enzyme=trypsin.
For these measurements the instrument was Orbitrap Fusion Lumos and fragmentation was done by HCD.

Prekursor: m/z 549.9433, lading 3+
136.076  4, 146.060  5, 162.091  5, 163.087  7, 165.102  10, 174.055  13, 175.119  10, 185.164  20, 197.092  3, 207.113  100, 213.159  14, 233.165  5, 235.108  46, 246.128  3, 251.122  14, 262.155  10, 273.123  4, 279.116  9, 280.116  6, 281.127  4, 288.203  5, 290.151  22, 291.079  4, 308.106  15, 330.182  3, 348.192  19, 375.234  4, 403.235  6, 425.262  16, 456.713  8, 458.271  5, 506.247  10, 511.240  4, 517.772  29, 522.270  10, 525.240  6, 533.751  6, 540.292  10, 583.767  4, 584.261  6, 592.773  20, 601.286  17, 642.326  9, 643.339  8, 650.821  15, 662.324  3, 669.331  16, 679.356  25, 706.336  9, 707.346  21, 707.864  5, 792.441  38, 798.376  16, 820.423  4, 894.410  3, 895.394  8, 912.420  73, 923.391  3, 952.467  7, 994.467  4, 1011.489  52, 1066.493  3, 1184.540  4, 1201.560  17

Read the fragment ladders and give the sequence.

The neutral mass is 1646.808 Da for the 3+ precursor at m/z 549.9433.

y ions: C-terminus first, starting mass water plus a proton (19.018):
y1 175.119: +156.101 = R
y2 288.203: +113.084 = L/I
y3 425.262: +137.059 = H
y4 540.292: +115.030 = D
y5 669.331: +129.039 = E
y6 798.376: +129.045 = E
y7 912.420: +114.044 = N
y8 1011.489: +99.069 = V
y9 1201.560: +190.071 = W(+3.99)
Step from the last y ion to MH+: 446.26 = an unassigned stretch

b series, read from the N-terminus, starting from a proton (1.007):
b2 235.108: +234.101 = a gap, perhaps A + Y, or F + S, or H + P
b3 348.192: +113.084 = L/I

The complement of y 1201.560 lies 99.07 from b 348.192: V

These singly charged ions give only part of the sequence: <gap 234.101>LVW[Trp->Kynurenin]VNEEDHLR. I and L are not distinguished.

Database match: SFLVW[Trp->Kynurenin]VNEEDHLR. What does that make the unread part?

234.101 = SF (calculated 234.100)
Calculated mass 1646.805 Da; observed 1646.808 Da.

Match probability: 90%
Annotated peaks:
* 175.119 = y1
* 185.164 = internal LV-CO
* 207.113 = a2
* 213.159 = internal LV
* 235.108 = b2
* 262.155 = internal VW[Trp->Kynurenin]-CO
* 288.203 = y2
* 290.151 = internal VW[Trp->Kynurenin]
* 330.182 = b3-H2O
* 348.192 = b3
* 403.235 = internal LVW[Trp->Kynurenin]
* 425.262 = y3
* 456.713 = y7^2+
* 506.247 = y8^2+
* 540.292 = y4
* 592.773 = y9-NH3^2+
* 601.286 = y9^2+
* 650.821 = y10^2+
* 669.331 = y5
* 798.376 = y6
* 894.410 = y7-H2O
* 895.394 = y7-NH3
* 912.420 = y7
* 994.467 = y8-NH3
* 1011.489 = y8
* 1184.540 = y9-NH3
* 1201.560 = y9